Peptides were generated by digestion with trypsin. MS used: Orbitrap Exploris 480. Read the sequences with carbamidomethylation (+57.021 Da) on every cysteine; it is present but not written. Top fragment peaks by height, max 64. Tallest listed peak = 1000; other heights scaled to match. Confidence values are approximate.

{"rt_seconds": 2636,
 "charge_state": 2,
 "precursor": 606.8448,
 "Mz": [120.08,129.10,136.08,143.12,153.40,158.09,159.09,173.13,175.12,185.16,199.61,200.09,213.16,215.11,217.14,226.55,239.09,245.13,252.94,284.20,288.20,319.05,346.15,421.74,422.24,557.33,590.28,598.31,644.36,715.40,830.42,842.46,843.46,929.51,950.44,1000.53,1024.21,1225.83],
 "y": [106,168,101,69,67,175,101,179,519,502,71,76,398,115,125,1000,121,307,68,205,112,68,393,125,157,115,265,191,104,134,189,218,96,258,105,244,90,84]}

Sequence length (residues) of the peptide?
12 amino acid residues.

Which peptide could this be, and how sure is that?
VIAVDASPIAEK (high, 99%)

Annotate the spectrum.
y1-H2O 129.10, a2 185.16, b2 213.16, b3 284.20, y5 557.33, y6 644.36, y7 715.40, y8 830.42, y10 1000.53

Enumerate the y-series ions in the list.
y5, y6, y7, y8 and y10.

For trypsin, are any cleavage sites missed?
None present.